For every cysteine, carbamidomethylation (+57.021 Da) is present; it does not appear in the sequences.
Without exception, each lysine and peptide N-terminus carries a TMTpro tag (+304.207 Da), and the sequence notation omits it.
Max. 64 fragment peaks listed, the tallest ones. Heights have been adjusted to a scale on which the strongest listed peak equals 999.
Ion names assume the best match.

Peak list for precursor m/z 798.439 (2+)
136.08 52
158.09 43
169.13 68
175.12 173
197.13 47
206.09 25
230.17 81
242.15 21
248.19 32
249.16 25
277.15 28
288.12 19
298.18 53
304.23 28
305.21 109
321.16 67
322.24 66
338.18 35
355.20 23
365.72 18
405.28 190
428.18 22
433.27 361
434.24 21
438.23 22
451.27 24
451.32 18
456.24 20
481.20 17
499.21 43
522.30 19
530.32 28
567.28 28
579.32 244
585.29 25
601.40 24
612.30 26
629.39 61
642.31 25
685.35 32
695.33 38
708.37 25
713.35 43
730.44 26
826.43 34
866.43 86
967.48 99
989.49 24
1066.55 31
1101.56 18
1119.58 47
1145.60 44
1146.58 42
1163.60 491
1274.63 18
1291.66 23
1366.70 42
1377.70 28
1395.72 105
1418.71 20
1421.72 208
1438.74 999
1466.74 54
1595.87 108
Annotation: imm. Y (136.08), y1-17 (158.09), internal PV-28 (169.13), y1 (175.12), internal PV (197.13), internal GAL (242.15), internal GTE (288.12), internal PVT (298.18), cleaved tag (305.21), y2-17 (321.16), y2 (338.18), internal PVTG (355.20), a1 (405.28), b1 (433.27), y3-17 (434.24), y3 (451.27), internal PVTGT (456.24), y4 (522.30), b2 (530.32), y5 (579.32), internal PVTGTE (585.29), a3 (601.40), b3 (629.39), y6 (708.37), b4 (730.44), y8 (866.43), y9 (967.48), y10 (1066.55), y11-17 (1146.58), y11 (1163.60), parent (1595.87)
Assignment: QPVTGTEGALYR
Certainty: 0.99
Elemental formula: C64[13C]7H115N17[15N]2O22; Cleavages seen: 10 of 11; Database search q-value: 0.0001; Organism: Mus musculus; Stretches of unproven order: G5-T6

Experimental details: The biological material was derived from Mus musculus. Experimental condition: material: chondrocytes; extract: total protein (unenriched); fraction: 10. The protease used was trypsin. Acquisition was done on Orbitrap Fusion Lumos.